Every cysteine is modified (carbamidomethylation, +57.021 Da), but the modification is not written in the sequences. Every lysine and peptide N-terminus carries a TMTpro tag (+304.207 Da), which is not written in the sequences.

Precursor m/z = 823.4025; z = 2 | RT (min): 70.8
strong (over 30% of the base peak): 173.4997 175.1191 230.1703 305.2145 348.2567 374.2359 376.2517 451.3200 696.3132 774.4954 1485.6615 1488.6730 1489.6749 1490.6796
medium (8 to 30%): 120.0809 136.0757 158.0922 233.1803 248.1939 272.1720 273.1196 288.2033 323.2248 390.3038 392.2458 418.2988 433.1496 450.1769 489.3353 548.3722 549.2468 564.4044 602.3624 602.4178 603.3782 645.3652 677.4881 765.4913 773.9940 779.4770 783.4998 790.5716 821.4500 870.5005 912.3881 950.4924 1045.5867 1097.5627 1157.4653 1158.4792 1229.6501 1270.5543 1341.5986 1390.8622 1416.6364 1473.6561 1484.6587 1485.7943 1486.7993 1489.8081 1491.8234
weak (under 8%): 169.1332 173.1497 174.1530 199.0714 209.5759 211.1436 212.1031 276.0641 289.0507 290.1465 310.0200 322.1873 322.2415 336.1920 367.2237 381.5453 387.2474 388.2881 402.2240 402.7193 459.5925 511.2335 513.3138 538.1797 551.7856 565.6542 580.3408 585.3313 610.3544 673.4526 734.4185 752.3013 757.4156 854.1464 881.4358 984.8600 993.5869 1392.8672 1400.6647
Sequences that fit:
1) ALNMSEFVCDR [99%]
Modifications: only the fixed ones
Chemical formula: C63[13C]7H113N17[15N]2O22S2
Backbone bonds with an ion: 10 of 10
Neutral mass: 1644.790 Da
Explained peaks: y1 175.1191, y2 290.1465, y3 450.1769, y4 549.2468, y5 696.3132, y7 912.3881, y9 1157.4653, y10 1270.5543, b1 376.2517, b2 489.3353, b3 603.3782, b4 734.4185, b5 821.4500, b6 950.4924, b7 1097.5627, y1-NH3 158.0922, y2-NH3 273.1196, y3-NH3 433.1496, a1 348.2567, imm F 120.0809, whole tag 305.2145

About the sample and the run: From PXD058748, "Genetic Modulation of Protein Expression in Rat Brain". The analysed material came from Rattus norvegicus. Recorded for this sample: material: whole brain. Digested with trypsin. Setup: Orbitrap Fusion, HCD.